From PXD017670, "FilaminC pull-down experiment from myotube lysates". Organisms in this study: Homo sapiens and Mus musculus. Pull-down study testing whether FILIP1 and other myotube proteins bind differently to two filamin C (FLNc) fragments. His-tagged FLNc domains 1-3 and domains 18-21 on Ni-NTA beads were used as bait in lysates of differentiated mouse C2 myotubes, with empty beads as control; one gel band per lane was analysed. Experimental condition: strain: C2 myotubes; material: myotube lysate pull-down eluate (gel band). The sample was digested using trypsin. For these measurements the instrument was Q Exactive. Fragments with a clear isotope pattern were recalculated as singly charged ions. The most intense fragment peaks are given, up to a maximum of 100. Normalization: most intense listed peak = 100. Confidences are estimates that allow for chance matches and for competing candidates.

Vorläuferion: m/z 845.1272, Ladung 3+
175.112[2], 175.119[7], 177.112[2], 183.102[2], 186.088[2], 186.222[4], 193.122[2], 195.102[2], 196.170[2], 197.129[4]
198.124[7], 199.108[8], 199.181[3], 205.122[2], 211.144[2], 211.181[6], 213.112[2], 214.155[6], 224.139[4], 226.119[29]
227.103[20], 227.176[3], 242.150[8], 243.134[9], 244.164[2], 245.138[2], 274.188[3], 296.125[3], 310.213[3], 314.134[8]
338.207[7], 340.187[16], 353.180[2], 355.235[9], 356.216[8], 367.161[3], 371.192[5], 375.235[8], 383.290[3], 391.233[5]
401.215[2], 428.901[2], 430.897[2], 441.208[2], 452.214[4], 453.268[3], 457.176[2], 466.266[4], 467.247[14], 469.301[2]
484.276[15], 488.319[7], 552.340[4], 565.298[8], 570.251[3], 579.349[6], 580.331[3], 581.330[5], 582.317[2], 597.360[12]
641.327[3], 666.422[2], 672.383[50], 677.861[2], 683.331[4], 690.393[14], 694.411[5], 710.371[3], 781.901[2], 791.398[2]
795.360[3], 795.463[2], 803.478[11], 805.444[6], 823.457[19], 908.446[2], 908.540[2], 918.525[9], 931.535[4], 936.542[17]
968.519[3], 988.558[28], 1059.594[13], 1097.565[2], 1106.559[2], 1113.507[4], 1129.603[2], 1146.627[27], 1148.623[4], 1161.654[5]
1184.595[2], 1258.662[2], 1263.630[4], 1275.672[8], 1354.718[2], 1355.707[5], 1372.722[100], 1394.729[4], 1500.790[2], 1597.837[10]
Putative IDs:
#1 QLIELPELPQPESAGQLW[Oxidation]LTVR, probability 0.90
Intensity explained: 83%
Protein: Beta-galactosidase (lacZ, P00722)
Protein positions: 679-700
Organism: Escherichia coli
Precursor neutral mass: 2532.360 Da
Residues the ladder does not order: Q1-L2
Annotated peaks:
175.119,y1
186.088,int(GQ)
198.124,int(PQ-CO)
199.108,int(PE-CO)
199.181,int(LI-CO)
211.144,int(LP)
214.155,a2
224.139,b2-H2O
226.119,int(PQ)
227.103,int(PE)
227.176,int(LI)
242.150,b2
243.134,int(IE)
274.188,y2
296.125,int(PES-H2O)
314.134,int(PES)
338.207,b3-NH3
340.187,int(ELP)
355.235,b3
356.216,int(LIE)
375.235,y3
452.214,int(PQPE)
453.268,int(IELP)
467.247,b4-NH3
469.301,int(LIEL)
484.276,b4
488.319,y4
565.298,y10-NH3 2+
570.251,int(PESAGQ)
579.349,b5-H2O
580.331,b5-NH3
597.360,b5
666.422,a6
672.383,y5-H2O
677.861,y12-H2O 2+
690.393,y5
694.411,b6
795.463,a7
803.478,y6
805.444,b7-H2O
823.457,b7
908.540,a8
918.525,b8-H2O
931.535,y7
936.542,b8
988.558,y8
1059.594,y9
1129.603,y10-NH3
1146.627,y10
1161.654,b10
1275.672,y11
1354.718,y12-H2O
1355.707,y12-NH3
1372.722,y12
1500.790,y13
1597.837,y14